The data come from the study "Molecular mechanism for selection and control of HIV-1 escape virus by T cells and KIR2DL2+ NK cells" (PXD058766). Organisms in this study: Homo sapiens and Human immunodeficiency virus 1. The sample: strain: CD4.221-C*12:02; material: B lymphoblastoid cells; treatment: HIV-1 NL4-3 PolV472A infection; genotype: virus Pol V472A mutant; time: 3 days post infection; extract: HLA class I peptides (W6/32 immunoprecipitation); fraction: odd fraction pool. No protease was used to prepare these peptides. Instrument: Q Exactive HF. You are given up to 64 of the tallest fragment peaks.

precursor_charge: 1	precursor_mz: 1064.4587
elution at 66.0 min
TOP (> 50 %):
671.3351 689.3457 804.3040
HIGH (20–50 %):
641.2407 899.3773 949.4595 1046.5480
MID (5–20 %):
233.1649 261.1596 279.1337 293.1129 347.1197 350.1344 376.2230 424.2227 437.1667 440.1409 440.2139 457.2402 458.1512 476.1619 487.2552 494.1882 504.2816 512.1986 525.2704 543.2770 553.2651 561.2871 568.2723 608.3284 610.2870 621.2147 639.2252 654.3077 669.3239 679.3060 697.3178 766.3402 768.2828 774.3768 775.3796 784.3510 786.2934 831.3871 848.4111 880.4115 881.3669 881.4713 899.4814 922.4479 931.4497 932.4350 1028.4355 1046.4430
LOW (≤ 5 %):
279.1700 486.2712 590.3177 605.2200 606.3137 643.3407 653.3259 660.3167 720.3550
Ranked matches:
1. FIYEGSSDF - 99%
PTMs: none; Formula: C50H65N9O17; Monoisotopic mass: 1063.4498 Da; Precursor error: +1.5 ppm; Share of listed intensity explained: 34%; Bonds covered: 7 of 8; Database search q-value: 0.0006; From protein: Peroxisomal multifunctional enzyme type 2 (HSD17B4, P51659); Protein positions: 363-371; Observed mass: 1063.451 Da
Interpreted peaks:
233.16 a2
261.16 b2
347.12 internal-GSSD
350.13 y3-H2O
424.22 b3
437.17 y4-H2O
494.19 y5-H2O
512.20 y5
525.27 a4
553.27 b4
610.29 b5
641.24 y6
669.32 a6
679.31 b6-H2O
697.32 b6
766.34 b7-H2O
784.35 b7
786.29 y7-H2O
804.30 y7
881.37 b8-H2O
899.38 b8
1046.44 parent-H2O